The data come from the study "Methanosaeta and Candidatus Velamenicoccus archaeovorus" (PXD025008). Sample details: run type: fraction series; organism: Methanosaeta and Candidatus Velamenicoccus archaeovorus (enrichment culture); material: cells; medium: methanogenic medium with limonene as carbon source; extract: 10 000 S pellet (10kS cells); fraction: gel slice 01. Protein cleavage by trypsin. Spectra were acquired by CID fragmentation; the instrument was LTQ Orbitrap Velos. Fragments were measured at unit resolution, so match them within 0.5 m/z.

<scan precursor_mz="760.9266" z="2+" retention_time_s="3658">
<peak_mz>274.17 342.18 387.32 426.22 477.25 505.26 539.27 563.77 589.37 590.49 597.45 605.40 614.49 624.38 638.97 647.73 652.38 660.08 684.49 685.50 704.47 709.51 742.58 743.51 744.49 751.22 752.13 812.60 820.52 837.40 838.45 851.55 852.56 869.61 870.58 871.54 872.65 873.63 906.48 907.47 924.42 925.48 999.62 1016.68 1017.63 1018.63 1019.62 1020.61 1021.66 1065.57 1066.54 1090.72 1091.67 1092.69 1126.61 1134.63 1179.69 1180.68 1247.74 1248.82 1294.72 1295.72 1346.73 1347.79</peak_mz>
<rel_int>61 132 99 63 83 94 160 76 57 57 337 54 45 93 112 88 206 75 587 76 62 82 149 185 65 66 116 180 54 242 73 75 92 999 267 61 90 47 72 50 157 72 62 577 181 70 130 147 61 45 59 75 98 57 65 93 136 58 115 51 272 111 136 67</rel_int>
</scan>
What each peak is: y2 = 274.17, b3 = 342.18, y3 = 387.32, a4 = 477.25, b4 = 505.26, y10 2+ = 590.49, y5 = 597.45, a5 = 624.38, y11-H2O 2+ = 638.97, b5 = 652.38, y6 = 684.49, y6 iso1 = 685.50, y12 2+ = 704.47, b6 = 709.51, p-H2O 2+ = 752.13, y7 = 812.60, b7-NH3 = 820.52, b7 = 837.40, b7 iso1 = 838.45, y8-H2O = 851.55, y8-NH3 = 852.56, y8 = 869.61, y8 iso1 = 870.58, b8-H2O = 906.48, b8 = 924.42, b8 iso1 = 925.48, y9-NH3 = 999.62, y9 = 1016.68, y9 iso1 = 1017.63, b10 = 1134.63, y10 = 1179.69, y10 iso1 = 1180.68, b11 = 1247.74, b11 iso1 = 1248.82, y11 = 1294.72, y11 iso1 = 1295.72, b12 = 1346.73, b12 iso1 = 1347.79
Best match: IIDYFGQSPIIVR
Estimated confidence: high
Other candidates: nothing close
Modifications: none; Molecular formula: C72H113N17O19; Calculated mass: 1519.8399 Da; Cleavages seen: 11 of 12; Observed mass: 1519.839 Da